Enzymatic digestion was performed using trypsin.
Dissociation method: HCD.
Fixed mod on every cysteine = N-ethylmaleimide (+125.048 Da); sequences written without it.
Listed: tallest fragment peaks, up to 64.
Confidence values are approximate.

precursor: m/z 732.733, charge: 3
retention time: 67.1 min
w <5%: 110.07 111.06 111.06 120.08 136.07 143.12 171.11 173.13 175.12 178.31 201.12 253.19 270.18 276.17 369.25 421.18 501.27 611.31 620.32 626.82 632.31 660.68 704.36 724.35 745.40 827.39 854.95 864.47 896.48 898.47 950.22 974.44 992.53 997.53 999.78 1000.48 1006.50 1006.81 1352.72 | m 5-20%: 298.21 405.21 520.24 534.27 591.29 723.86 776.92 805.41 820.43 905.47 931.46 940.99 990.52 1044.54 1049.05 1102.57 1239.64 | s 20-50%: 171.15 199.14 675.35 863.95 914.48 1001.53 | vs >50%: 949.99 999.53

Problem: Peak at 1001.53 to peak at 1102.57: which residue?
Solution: The match is threonine (T): gap 101.04, residue mass 101.05.

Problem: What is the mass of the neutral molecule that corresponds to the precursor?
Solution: Taking the proton mass 1.00728 off the m/z and then multiplying by 3 gives 2195.177 Da.

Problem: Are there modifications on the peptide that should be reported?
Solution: Yes. On the peptide: deamidation on N18.

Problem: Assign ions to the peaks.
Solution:
y1+ +R	175.12
y2+ +T	276.17
y3+ +E	405.21
y4+ +N(deam)	520.24
y6+ +LA	704.36
y7+ +T	805.41
y9+ +PV	1001.53
y9++	501.27
y10+ +T	1102.57
y11+ +H	1239.64
y11++	620.32
y12+ +L	1352.72
y14++ +SL	776.92
y15++ +S	820.43
y16++ +S	863.95
y17++ +T	914.48
y18++ +A	949.99
y19++ +V	999.53
y20++ +V	1049.05
b2+ +VV	199.14
b3+ +V	298.21
b4+ +A	369.25
y11-H2O++	611.31
y16-H2O++	854.95
y17-H2O++	905.47
y18-H2O++	940.99
y19-H2O++	990.52
a2+	171.15
internal VA-CO	143.12
internal VA	171.11
internal SL-CO	173.13
internal SL	201.12
internal VVA	270.18
imm. H	110.07

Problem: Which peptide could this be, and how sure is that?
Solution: VVVATSSSLLHTPVTLAN(deam)ETR
Assignment confidence: 99%
Next best: nothing close

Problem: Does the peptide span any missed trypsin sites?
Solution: The peptide contains none.

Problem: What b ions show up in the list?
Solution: b2, b3 and b4.

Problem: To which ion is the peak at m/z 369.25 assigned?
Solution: Ion b4+ is the peak at m/z 369.25: the first 4 residues (VVVA), charge 1+.

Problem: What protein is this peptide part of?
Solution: 5-methyltetrahydropteroyltriglutamate--homocysteine S-methyltransferase (Rt10032_c10g4171, A0A511KL18, Rhodotorula toruloides), residues 327 to 347; the same sequence is also encoded elsewhere (other genes: 3).